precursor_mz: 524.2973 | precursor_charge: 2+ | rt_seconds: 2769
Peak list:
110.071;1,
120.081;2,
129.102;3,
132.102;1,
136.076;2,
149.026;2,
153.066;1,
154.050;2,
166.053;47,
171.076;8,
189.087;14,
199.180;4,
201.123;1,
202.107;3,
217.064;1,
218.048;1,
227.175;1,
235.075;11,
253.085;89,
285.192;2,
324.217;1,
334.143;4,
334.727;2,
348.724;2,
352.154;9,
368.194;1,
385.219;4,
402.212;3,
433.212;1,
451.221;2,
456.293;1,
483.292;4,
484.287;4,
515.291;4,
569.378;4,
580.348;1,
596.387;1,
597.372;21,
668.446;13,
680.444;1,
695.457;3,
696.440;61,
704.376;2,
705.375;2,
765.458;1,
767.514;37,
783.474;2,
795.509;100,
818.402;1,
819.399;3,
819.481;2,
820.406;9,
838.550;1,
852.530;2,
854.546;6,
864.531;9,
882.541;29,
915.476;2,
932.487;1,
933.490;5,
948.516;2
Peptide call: VERVIVVSM[Oxidation], probability 99%
Modified residues: oxidation on M9; Precursor mass error: +0.6 ppm; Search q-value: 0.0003; Observed mass: 1046.580 Da; Stretches of unproven order: none
Ion assignments:
m/z 795.509: b7
m/z 253.085: y2
m/z 696.440: b6
m/z 166.053: y1
m/z 767.514: a7
m/z 882.541: b8
m/z 597.372: b5
m/z 189.087: y2-CH4SO
m/z 668.446: a6
m/z 235.075: y2-H2O
m/z 352.154: y3
m/z 864.531: b8-H2O
m/z 854.546: a8
m/z 569.378: a5
m/z 484.287: b4
m/z 515.291: precursor-H2O²⁺
m/z 385.219: b3
m/z 334.143: y3-H2O
m/z 451.221: y4
m/z 348.724: b6²⁺
m/z 819.481: y7
m/z 948.516: y8
m/z 201.123: a2
m/z 580.348: b5-NH3
m/z 433.212: y4-H2O
m/z 368.194: b3-NH3
m/z 456.293: a4

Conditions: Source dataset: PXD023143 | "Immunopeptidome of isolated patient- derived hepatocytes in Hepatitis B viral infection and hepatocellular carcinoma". Sample organism: Homo sapiens. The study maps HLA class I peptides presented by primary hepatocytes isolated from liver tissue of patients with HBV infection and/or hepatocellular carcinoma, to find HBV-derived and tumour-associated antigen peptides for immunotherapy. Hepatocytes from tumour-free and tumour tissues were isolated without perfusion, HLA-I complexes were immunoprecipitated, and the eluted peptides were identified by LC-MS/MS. The sample: extract: HLA-I bound peptides (immunoprecipitation). No protease was added before measurement. MS2 spectra: HCD, acquired on Orbitrap Fusion Lumos.